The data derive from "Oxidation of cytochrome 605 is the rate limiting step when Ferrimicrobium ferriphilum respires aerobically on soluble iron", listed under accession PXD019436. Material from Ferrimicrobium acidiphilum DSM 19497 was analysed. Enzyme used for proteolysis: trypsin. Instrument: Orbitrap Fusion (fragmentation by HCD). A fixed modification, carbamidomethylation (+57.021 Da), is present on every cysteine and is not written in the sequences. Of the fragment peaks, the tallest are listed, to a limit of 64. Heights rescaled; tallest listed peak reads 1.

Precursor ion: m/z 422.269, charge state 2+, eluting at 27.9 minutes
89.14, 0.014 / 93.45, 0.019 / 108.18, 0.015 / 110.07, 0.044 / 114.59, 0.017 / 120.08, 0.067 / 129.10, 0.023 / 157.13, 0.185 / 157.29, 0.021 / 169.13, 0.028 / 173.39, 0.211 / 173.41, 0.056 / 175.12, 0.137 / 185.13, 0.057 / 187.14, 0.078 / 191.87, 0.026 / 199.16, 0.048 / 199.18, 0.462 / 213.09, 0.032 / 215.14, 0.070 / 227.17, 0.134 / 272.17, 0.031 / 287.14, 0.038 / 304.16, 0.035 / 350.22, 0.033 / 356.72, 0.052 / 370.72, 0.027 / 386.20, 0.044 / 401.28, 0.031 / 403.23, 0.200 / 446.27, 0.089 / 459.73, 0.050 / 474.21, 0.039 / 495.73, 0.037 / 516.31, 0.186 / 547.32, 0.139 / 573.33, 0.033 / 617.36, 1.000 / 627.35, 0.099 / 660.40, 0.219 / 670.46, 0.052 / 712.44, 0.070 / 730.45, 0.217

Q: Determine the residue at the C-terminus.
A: R (arginine).

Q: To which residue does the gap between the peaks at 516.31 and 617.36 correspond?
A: Difference 101.05, in line with threonine (T) (residue mass 101.05).

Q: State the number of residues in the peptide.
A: Length: 7 residues.

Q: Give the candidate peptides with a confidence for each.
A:
#1 LLTLVER | 0.99

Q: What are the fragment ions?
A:
175.12: y1
187.14: int. LT-CO
199.18: a2
215.14: int. LT
227.17: b2
287.14: y2-NH3
304.16: y2
356.72: y6-H2O²⁺
386.20: y3-NH3
403.23: y3
516.31: y4
617.36: y5
712.44: y6-H2O
730.45: y6

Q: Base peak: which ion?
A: The signal at m/z 617.36 corresponds to y5, namely the last 5 residues (TLVER), charge 1+.

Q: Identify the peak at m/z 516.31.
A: At m/z 516.31 the ion is y4, which denotes the last 4 residues (LVER), charge 1+.

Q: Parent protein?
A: Ribonuclease Y (rny, A0A0D8FUI8), residues 26 to 32.